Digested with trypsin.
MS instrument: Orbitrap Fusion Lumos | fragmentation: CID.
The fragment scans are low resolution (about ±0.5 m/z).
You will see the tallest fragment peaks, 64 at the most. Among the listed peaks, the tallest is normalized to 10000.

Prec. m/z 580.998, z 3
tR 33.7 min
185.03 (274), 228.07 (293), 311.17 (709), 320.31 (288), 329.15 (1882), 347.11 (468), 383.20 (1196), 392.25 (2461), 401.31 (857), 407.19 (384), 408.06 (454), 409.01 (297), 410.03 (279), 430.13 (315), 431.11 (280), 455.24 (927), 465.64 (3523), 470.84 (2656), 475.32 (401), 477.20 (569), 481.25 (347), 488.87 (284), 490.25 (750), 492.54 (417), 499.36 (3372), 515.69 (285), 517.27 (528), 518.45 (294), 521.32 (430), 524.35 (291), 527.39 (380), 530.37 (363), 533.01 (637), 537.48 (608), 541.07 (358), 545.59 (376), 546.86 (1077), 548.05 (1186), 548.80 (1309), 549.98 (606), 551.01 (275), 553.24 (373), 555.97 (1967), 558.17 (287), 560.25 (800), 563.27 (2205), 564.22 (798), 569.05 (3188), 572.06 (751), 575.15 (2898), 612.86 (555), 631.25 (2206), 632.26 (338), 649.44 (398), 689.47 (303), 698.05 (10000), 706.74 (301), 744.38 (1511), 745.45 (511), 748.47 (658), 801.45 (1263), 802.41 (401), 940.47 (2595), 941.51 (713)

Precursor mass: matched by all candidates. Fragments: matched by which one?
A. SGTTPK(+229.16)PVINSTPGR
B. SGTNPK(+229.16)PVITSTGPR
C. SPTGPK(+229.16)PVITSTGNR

It is A, SGTTPK(+229.16)PVINSTPGR. A count of matched b and y ions gives 17 for A, 7 for B and 3 for C.

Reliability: 99%
Annotation: b3-H2O 228.07 | y3-H2O 311.17 | y3 329.15 | b4 347.11 | b6++ 401.31 | y4 430.13 | y11+++ 465.64 | y9++ 470.84 | b8++ 499.36 | y5 517.27 | b9-H2O++ 546.86 | b9++ 555.97 | parent-H2O+++ 575.15 | b10++ 612.86 | y6 631.25 | y6 13C 632.26 | y10++ 649.44 | y11++ 698.05 | y7 744.38 | y7 13C 745.45 | y12++ 748.47 | b6 801.45 | b6 13C 802.41 | y9 940.47 | y9 13C 941.51